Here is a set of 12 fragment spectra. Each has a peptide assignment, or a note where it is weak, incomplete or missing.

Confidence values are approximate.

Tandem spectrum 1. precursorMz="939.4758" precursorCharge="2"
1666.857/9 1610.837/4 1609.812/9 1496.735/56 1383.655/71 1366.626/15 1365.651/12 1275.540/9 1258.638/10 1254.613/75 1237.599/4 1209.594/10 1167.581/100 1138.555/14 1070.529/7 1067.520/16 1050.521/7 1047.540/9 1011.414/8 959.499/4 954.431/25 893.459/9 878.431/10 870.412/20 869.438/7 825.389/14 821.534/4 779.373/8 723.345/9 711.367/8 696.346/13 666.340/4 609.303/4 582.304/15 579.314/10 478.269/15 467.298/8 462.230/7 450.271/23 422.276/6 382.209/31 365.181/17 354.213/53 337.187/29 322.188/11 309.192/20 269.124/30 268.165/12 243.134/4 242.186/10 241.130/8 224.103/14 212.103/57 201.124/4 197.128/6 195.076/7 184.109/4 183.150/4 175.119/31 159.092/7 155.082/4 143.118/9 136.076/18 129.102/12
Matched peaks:
mz,ion
155.082,int. PG
175.119,y(1)
184.109,a(2)
201.124,int. SI
212.103,b(2)
241.130,a(3)
243.134,int. LE
268.165,int. PGL
269.124,b(3)
354.213,a(4)
382.209,b(4)
462.230,y(4)
609.303,y(5)
711.367,b(7)
723.345,y(6)
870.412,y(7)
1070.529,y(9)
1167.581,y(10)
1254.613,y(11)
1365.651,y(12)-H2O
1366.626,y(12)-NH3
1383.655,y(12)
1496.735,y(13)
1609.812,y(14)
1666.857,y(15)
Matches: {"(cam)-GPGLLESPSIFNFTADR": 0.40}

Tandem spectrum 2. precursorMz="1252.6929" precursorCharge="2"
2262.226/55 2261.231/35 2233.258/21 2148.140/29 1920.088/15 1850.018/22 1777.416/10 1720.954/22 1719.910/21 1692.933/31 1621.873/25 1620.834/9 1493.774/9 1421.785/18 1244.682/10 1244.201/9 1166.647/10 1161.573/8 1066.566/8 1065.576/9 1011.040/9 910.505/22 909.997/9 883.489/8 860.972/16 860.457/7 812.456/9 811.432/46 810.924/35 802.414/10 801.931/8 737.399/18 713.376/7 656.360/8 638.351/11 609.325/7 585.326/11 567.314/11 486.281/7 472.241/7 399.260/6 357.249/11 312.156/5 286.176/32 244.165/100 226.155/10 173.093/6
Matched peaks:
mz,ion
173.093,b(2)
226.155,y(2)-H2O
244.165,y(2)
286.176,b(3)
357.249,y(3)
399.260,b(4)
567.314,b(6)-H2O
585.326,b(6)
638.351,b(7)-H2O
656.360,b(7)
713.376,b(8)
812.456,b(9)
883.489,b(10)
1065.576,b(12)-H2O
1166.647,y(23)++
1244.201,precursor-NH3++
1421.785,y(13)
1620.834,b(17)
1621.873,y(15)
1692.933,y(16)
1719.910,b(18)
1920.088,y(19)
2148.140,b(22)
2261.231,b(23)
2262.226,b(23) isotope
Matches: {"TALLDAAGVASLLTTAEVVVTEIPK with a sodium ion in place of a proton (+21.982 Da); the site is not settled": 0.90}

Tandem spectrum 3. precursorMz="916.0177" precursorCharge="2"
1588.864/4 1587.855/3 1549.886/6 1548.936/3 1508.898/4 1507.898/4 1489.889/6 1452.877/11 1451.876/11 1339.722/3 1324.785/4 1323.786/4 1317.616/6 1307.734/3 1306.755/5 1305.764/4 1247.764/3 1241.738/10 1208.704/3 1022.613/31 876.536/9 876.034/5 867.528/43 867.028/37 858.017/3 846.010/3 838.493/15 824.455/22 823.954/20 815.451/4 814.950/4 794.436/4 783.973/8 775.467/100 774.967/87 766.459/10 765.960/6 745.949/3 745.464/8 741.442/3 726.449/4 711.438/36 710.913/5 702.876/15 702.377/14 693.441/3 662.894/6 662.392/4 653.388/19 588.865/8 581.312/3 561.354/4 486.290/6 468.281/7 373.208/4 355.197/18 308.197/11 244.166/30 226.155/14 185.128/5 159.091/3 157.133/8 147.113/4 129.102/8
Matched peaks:
mz,ion
129.102,y(1)-H2O
147.113,y(1)
157.133,a(2)
185.128,b(2)
226.155,y(2)-H2O
244.166,y(2)
308.197,int. LPP
355.197,y(3)-H2O
373.208,y(3)
468.281,y(4)-H2O
486.290,y(4)
561.354,int. PPLPR
711.438,y(6)
774.967,y(14)-H3PO4++
775.467,y(14)-H3PO4++ isotope
794.436,b(14)++
814.950,y(14)-H2O++
815.451,y(14)-H2O++ isotope
823.954,y(14)++
824.455,y(14)++ isotope
867.028,precursor-H3PO4++
867.528,precursor-H3PO4++ isotope
1022.613,b(10)-H3PO4
1241.738,y(11)-H3PO4
1247.764,b(12)-H3PO4
1339.722,y(11)
1451.876,y(13)-H3PO4
1452.877,y(13)-H3PO4 isotope
1489.889,b(14)-H3PO4
1548.936,y(14)-H3PO4
1587.855,b(14)
1588.864,b(14) isotope
Matches: {"ALPPLPRPPT(ph)PKLEPK": 0.98}

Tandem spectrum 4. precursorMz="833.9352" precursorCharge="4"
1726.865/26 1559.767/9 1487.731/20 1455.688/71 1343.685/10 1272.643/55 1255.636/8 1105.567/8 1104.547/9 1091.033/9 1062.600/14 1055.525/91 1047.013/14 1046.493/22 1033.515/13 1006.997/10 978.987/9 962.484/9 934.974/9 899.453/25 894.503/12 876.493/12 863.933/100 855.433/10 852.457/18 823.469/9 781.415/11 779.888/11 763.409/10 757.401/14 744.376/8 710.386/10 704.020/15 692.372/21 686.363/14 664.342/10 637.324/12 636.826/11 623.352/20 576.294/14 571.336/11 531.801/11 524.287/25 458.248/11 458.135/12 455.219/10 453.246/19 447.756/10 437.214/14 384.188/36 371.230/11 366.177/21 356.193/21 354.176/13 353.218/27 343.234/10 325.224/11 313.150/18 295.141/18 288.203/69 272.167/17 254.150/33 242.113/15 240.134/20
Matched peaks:
mz,ion
254.150,b(3)-H2O
272.167,b(3)
343.234,a(4)
353.218,b(4)-H2O
371.230,b(4)
637.324,y(11)++
823.469,b(10)
855.433,y(17)-H2O++
876.493,b(11)-H2O
894.503,b(11)
978.987,y(20)++
1047.013,y(22)-H2O++
1062.600,b(13)-H2O
1105.567,y(9)
1255.636,y(27)++
1559.767,y(15)
Matches: {"LASVPAGGAVAVSAAPGSAAPAAGSAPAAAEEK(cm)KDEK": 0.15, "LASVPAGGAVAVSAAPGSAAPAAGSAPAAAEEKK(cm)DEK": 0.15}
The fragments leave the site open.

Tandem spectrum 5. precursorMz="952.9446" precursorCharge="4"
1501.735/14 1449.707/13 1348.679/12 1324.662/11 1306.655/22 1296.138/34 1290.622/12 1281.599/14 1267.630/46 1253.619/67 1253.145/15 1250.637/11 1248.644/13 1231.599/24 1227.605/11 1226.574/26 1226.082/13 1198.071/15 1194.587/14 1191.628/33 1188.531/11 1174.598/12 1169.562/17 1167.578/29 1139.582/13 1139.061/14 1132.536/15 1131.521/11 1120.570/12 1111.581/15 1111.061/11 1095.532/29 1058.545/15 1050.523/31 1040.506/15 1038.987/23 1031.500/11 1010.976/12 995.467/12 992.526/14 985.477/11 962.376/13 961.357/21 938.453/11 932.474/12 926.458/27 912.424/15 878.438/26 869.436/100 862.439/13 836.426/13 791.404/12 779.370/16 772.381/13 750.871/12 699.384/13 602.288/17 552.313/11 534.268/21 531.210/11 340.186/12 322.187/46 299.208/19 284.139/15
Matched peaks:
mz,ion
552.313,y(4)
699.384,y(5)
750.871,y(13)++
992.526,y(8)
995.467,y(17)++
1038.987,y(18)++
1095.532,y(19)++
1174.598,y(11)-NH3
1191.628,y(11)
1226.082,y(21)++
1226.574,y(21)++ isotope
1281.599,y(22)-NH3++
1306.655,y(12)
Matches: {"GLPWSC(cam)SVEDVQNFLSDC(cam)TIH(cam)DGAAGVHFIYTR": 0.35}

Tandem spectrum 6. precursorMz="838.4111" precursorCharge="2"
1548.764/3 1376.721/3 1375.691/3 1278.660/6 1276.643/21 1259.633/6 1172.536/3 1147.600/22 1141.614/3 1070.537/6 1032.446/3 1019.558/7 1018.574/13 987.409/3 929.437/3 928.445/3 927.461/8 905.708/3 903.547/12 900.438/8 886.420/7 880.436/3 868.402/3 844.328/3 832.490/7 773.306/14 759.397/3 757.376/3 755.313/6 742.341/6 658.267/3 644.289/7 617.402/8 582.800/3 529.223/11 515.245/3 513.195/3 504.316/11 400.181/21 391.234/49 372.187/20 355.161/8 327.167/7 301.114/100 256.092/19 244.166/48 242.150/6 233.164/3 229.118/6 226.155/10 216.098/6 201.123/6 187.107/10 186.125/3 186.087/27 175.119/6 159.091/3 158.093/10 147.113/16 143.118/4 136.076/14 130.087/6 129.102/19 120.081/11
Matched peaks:
mz,ion
120.081,F immonium
129.102,y(1)-H2O
130.087,y(1)-NH3
147.113,y(1)
158.093,a(2)
186.087,b(2)
201.123,int. VE-CO
216.098,int. SQ
226.155,y(2)-H2O
229.118,int. VE
242.150,int. QL
244.166,y(2)
301.114,b(3)
372.187,a(4)
391.234,y(3)
400.181,b(4)
504.316,y(4)
529.223,b(5)
617.402,y(5)
658.267,b(6)
773.306,b(7)
832.490,y(7)
844.328,b(8)
1147.600,y(10)
1276.643,y(11)
Matches: {"(cam)-AGDVEEDASQLIFPK": 0.70}

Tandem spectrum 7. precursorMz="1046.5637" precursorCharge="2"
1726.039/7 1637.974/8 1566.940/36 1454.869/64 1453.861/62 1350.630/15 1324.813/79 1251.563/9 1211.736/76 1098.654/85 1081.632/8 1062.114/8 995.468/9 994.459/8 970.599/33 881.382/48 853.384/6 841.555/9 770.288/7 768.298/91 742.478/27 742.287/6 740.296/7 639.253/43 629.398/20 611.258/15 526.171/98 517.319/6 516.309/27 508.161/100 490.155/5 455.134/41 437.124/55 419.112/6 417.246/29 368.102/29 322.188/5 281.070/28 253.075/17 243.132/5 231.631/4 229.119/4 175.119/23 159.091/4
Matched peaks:
mz,ion
175.119,y(1)
229.119,int. EV
243.132,int. LE
253.075,a(2)
281.070,b(2)
368.102,b(3)
417.246,y(3)
437.124,b(4)-H2O
455.134,b(4)
508.161,b(5)-H2O
516.309,y(4)
526.171,b(5)
611.258,a(6)
629.398,y(5)
639.253,b(6)
742.478,y(6)
768.298,b(7)
841.555,y(7)
853.384,a(8)
881.382,b(8)
970.599,y(8)
994.459,b(9)
995.468,b(9) isotope
1081.632,y(9)-NH3
1098.654,y(9)
1211.736,y(10)
1251.563,b(11)
1324.813,y(11)
1350.630,b(12)
1453.861,y(12)
1454.869,y(12) isotope
1566.940,y(13)
1637.974,y(14)
Matches: {"C(pyrocam)HSSALELLQEVIIVLER": 0.75}

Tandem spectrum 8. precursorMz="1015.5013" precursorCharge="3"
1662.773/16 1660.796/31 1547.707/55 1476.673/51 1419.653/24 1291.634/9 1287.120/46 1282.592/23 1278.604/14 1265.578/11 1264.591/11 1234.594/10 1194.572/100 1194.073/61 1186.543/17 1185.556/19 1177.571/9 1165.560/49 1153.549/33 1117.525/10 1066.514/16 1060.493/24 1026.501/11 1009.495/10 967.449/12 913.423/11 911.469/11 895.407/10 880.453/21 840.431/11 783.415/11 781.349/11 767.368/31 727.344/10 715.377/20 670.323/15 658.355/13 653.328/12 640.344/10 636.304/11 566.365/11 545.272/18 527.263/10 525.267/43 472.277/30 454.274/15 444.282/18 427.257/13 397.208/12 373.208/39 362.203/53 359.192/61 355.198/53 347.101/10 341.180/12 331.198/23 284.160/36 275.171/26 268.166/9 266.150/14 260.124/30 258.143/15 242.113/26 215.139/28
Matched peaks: no assignments
Matches: unassigned

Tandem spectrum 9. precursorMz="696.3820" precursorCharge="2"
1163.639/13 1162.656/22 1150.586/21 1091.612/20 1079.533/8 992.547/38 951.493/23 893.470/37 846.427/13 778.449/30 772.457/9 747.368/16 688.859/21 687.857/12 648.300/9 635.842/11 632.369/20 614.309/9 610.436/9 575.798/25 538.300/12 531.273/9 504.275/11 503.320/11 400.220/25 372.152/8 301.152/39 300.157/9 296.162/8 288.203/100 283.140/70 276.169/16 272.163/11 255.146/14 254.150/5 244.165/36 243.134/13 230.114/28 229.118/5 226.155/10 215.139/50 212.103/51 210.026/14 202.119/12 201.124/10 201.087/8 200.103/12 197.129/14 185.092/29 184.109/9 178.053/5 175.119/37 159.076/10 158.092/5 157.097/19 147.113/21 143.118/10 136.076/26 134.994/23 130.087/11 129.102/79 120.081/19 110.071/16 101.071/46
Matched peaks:
mz,ion
101.071,a(1)
120.081,F immonium
129.102,y(1)-H2O
130.087,y(1)-NH3
147.113,y(1)
202.119,a(2)
212.103,b(2)-H2O
230.114,b(2)
254.150,int. TAV-H2O
272.163,int. TAV
283.140,b(3)-H2O
301.152,b(3)
400.220,b(4)
503.320,y(4)
614.309,b(6)
778.449,y(7)
893.470,y(8)
992.547,y(9)
1091.612,y(10)
1162.656,y(11)
Matches: {"(cam)-ATAVVDGAFKEVK": 0.65}

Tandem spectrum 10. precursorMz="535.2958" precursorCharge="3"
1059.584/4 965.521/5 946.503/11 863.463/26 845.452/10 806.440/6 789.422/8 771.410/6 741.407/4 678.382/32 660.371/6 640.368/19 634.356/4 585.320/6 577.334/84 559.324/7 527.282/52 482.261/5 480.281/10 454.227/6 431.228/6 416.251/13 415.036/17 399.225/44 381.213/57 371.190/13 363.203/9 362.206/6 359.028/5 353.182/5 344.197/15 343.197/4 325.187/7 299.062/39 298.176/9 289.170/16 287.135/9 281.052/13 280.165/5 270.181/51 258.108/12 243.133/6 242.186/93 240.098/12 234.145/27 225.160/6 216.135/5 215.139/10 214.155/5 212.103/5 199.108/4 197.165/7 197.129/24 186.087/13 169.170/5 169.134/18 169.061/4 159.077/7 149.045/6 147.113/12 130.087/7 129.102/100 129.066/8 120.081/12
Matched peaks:
mz,ion
120.081,F immonium
129.102,a(1)
130.087,y(1)-NH3
147.113,y(1)
159.077,int. TG
169.134,int. PV-CO
186.087,int. GQ
197.129,int. PV
199.108,int. TP
215.139,int. LT
216.135,y(2)-H2O
234.145,y(2)
240.098,int. EQ-H2O
242.186,a(2)
243.133,int. LE
258.108,int. EQ
270.181,b(2)
280.165,y(5)-H2O++
287.135,int. TGQ
289.170,y(5)++
298.176,int. TPV
325.187,int. QLT-H2O
343.197,int. QLT
344.197,int. PVF
353.182,int. LEQ-H2O
363.203,y(3)-H2O
371.190,int. LEQ
381.213,y(3)
399.225,b(3)
431.228,int. PVFS
480.281,y(4)
527.282,b(4)
559.324,y(5)-H2O
577.334,y(5)
640.368,b(5)
660.371,y(6)-H2O
678.382,y(6)
741.407,b(6)
806.440,y(7)
845.452,y(8)-H2O
863.463,y(8)
946.503,y(9)-H2O
1059.584,y(10)-H2O
Matches: {"(cam)-VLEQLTGQTPVFSK": 0.75}

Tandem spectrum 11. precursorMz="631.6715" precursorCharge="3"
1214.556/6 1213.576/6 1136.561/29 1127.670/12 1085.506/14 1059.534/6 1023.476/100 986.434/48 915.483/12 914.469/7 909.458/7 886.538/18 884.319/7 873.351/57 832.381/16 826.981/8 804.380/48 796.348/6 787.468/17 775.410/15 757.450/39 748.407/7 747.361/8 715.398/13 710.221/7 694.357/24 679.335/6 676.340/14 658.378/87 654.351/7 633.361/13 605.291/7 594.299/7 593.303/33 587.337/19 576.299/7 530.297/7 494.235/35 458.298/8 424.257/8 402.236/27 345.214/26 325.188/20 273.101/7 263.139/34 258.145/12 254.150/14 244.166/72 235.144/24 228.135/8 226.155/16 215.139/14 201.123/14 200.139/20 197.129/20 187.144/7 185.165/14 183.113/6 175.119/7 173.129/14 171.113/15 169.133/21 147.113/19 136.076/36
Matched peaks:
mz,ion
147.113,y(1)
171.113,int. VA
173.129,int. VT-CO
183.113,int. VT-H2O
187.144,int. IT-CO
197.129,int. IT-H2O
200.139,a(2)
201.123,int. VT
215.139,int. IT
226.155,y(2)-H2O
228.135,b(2)
244.166,y(2)
345.214,y(3)
458.298,y(4)
494.235,b(4)
587.337,y(5)
593.303,b(5)
658.378,y(6)
676.340,b(6)-H2O
694.357,b(6)
757.450,y(7)
775.410,b(7)-H2O
1023.476,b(9)
1136.561,b(10)
Matches: {"(cam)-GLEHVTVDDLVAEITPK": 0.50, "GLEH(cam)VTVDDLVAEITPK": 0.20, "GLE(cam)HVTVDDLVAEITPK": 0.05}
The fragments leave the site open.

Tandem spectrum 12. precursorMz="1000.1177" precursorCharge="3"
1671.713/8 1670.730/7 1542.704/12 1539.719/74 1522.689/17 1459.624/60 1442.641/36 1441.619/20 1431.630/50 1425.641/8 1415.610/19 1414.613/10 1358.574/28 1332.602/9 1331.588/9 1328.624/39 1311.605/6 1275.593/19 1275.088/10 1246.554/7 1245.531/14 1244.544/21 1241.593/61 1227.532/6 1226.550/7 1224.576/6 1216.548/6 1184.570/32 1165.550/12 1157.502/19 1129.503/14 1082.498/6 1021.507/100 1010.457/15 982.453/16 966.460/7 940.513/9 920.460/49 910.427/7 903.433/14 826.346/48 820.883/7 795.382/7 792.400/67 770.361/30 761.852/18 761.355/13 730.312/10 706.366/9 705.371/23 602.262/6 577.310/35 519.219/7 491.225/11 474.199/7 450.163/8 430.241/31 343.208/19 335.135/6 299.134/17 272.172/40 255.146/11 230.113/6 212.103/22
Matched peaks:
mz,ion
212.103,int. PN
230.113,int. TQ
255.146,y(2)-NH3
272.172,y(2)
299.134,int. PNS
335.135,b(3)
343.208,y(3)
430.241,y(4)
450.163,b(4)
491.225,int. QSQF
519.219,int. PNSGY
577.310,y(5)
705.371,y(6)
730.312,b(13)++
761.355,y(14)-H2O++
761.852,y(14)-NH3++
770.361,y(14)++
792.400,y(7)
820.883,y(15)++
826.346,b(7)
903.433,y(8)-NH3
920.460,y(8)
1021.507,y(9)
1129.503,a(10)
1157.502,b(10)
1184.570,y(10)
1224.576,y(11)-NH3
1241.593,y(11)
1244.544,b(11)
1275.088,y(23)++
1275.593,y(23)++ isotope
1311.605,y(12)-NH3
1328.624,y(12)
1332.602,y(24)++
1358.574,b(12)
1425.641,y(13)-NH3
1431.630,a(13)
1441.619,b(13)-H2O
1459.624,b(13)
1522.689,y(14)-NH3
1539.719,y(14)
1670.730,b(15)
Matches: {"(cam)-GGYDGYRPSFSNTPNSGYTQSQFSAPR": 0.65}

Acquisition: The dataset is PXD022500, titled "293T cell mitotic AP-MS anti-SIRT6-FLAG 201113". Species: Homo sapiens. Paclitaxel-arrested 293T cells lysed, anti-FLAG immunoprecipitation, SDS-PAGE, in-gel tryptic digestion; nano-LC C18 120 min gradient, Q Exactive HF-X DDA, ion trap CID MS/MS; Sequest HT/Proteome Discoverer and SAINT scoring. Conditions of this sample: strain: HEK293T; material: cells; treatment: paclitaxel (mitotic arrest); time: mitosis; medium: DMEM with 10% fetal bovine serum; extract: anti-FLAG immunoprecipitation, in-gel digest. Peptides were generated by digestion with trypsin. Fragment ions were generated by HCD.